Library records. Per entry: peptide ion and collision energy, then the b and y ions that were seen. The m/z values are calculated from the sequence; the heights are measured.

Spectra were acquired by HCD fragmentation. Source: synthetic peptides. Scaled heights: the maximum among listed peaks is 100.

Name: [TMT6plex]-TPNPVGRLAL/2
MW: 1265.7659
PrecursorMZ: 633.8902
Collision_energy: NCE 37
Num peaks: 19
132.102 4 y1
203.139 7 y2
316.223 1 y3
331.218 100 b1
363.237 2 y7^2
468.785 2 y9^2
472.324 2 y4
476.282 29 b7^2
529.346 6 y5
532.824 7 b8^2
542.314 42 b3
568.343 13 b9^2
628.414 2 y6
639.366 2 b4
725.467 21 y7
738.435 8 b5
795.456 3 b6
839.510 5 y8
936.562 76 y9

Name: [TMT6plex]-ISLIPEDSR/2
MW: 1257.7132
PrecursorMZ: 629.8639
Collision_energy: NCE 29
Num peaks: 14
175.119 3 y1
262.151 100 y2
343.254 12 b1
377.178 6 y3
430.286 3 b2
543.370 10 b3
603.273 8 y5
656.454 40 b4
716.357 3 y6
829.441 2 y7
882.550 6 b6
916.473 16 y8
997.577 70 b7
1084.609 3 b8

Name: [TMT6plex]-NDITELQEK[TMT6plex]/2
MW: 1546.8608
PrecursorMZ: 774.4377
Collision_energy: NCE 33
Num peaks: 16
344.213 23 b1
376.276 49 y1
459.240 100 b2
505.318 23 y2
572.324 26 b3
633.377 22 y3
673.372 13 b4
746.461 21 y4
802.414 26 b5
875.504 9 y5
915.498 12 b6
976.551 17 y6
1043.557 8 b7
1089.635 15 y7
1172.600 8 b8
1204.662 5 y8

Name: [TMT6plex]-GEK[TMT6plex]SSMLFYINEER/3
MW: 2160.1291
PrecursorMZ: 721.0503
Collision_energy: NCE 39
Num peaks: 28
175.119 72 y1
287.192 5 b1
304.162 59 y2
387.250 5 b3^2
416.234 16 b2
430.766 8 b4^2
433.204 5 y3
474.282 38 b5^2
539.802 69 b6^2
547.247 15 y4
596.344 100 b7^2
660.331 18 y5
669.878 87 b8^2
751.410 41 b9^2
807.952 8 b10^2
823.394 16 y6
864.973 7 b11^2
873.458 3 y12^2
929.495 5 b12^2
970.463 20 y7
994.016 7 b13^2
1078.597 3 b6
1083.547 10 y8
1191.681 2 b7
1214.587 3 y9
1301.620 2 y10
1338.749 2 b8
1388.651 5 y11

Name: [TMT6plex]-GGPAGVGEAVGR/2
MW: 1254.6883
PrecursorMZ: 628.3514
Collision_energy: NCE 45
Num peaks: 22
175.119 94 y1
232.140 27 y2
287.192 44 b1
331.209 15 y3
344.213 49 b2
402.246 67 y4
408.222 1 y9^2
441.266 5 b3
512.303 28 b4
531.289 5 y5
569.324 100 b5
588.310 16 y6
668.393 28 b6
687.378 5 y7
725.414 34 b7
744.400 12 y8
815.437 5 y9
854.457 35 b8
912.490 9 y10
925.494 14 b9
969.511 7 y11
1024.562 2 b10

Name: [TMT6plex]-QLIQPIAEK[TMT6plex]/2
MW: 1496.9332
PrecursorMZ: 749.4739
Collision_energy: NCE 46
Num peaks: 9
358.229 100 b1
376.276 23 y1
471.313 60 b2
505.318 10 y2
576.355 15 y3
584.397 20 b3
689.440 4 y4
712.456 11 b4
786.492 12 y5

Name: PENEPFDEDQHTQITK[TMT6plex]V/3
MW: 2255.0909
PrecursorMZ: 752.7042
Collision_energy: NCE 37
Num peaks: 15
227.103 66 b2
341.146 67 b3
470.188 45 b4
475.344 29 y2
528.324 14 y7^2
576.392 86 y3
592.353 8 y8^2
689.476 40 y4
771.902 16 y11^2
817.534 49 y5
845.436 23 y12^2
893.962 100 y13^2
918.582 63 y6
1015.505 10 y15^2
1055.641 17 y7

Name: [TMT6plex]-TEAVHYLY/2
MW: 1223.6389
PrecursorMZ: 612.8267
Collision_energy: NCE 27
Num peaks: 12
182.081 1 y1
295.165 3 y2
384.216 100 b5^2
458.229 1 y3
460.260 2 b2
465.748 70 b6^2
522.290 29 b7^2
531.298 10 b3
595.287 3 y4
630.366 48 b4
767.425 24 b5
930.488 3 b6

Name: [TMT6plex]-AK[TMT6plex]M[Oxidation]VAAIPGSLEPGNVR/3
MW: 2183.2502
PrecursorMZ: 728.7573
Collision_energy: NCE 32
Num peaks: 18
175.119 8 y1
301.207 6 b1
452.788 8 b4^2
488.307 28 b5^2
513.272 36 y10^2
523.825 100 b6^2
542.305 53 y5
580.367 100 b7^2
671.347 8 y6
700.920 3 b10^2
784.431 3 y7
821.984 6 b12^2
871.463 6 y8
928.485 8 y9
1025.537 69 y10
1046.643 6 b6
1138.621 3 y11
1159.727 6 b7

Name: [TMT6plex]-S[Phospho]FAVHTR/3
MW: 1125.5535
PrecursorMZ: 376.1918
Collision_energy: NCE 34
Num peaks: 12
175.119 46 y1
207.116 50 y3^2
256.651 10 y4^2
276.167 49 y2
292.169 2 y5^2
397.169 16 b1
413.226 100 y3
512.294 30 y4
544.237 8 b2
583.331 7 y5
615.274 22 b3
714.343 3 b4

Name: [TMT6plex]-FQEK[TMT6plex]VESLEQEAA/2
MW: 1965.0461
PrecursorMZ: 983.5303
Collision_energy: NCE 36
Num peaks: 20
161.092 10 y2
290.135 2 y3
377.239 31 b1
418.193 3 y4
505.297 18 b2
610.358 80 b6^2
634.340 21 b3
653.874 87 b7^2
710.416 48 b8^2
774.937 100 b9^2
838.967 73 b10^2
903.488 52 b11^2
939.006 12 b12^2
991.598 10 b4
1090.666 6 b5
1219.709 10 b6
1306.741 7 b7
1332.721 2 y10
1419.825 4 b8
1548.867 5 b9

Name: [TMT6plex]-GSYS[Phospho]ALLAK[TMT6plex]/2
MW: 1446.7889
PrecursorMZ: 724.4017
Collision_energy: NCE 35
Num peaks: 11
287.192 18 b1
374.224 27 b2
376.276 100 y1
447.313 65 y2
537.287 19 b3
560.397 42 y3
673.481 24 y4
744.518 34 y5
888.407 6 b6
1001.491 5 b7
1072.528 7 b8

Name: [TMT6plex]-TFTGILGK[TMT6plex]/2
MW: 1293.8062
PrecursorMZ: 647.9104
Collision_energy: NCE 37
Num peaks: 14
331.218 100 b1
376.276 36 y1
433.297 93 y2
478.286 44 b2
546.381 71 y3
579.334 29 b3
636.355 45 b4
659.465 13 y4
716.487 37 y5
749.440 41 b5
817.534 26 y6
862.524 22 b6
919.545 7 b7
964.603 22 y7

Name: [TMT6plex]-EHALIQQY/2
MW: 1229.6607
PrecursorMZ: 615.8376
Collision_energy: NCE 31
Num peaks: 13
182.081 9 y1
310.140 9 y2
340.700 41 b4^2
359.213 6 b1
397.242 17 b5^2
438.198 3 y3
461.271 25 b6^2
496.272 19 b2
525.301 8 b7^2
567.309 63 b3
680.393 100 b4
793.477 60 b5
921.536 25 b6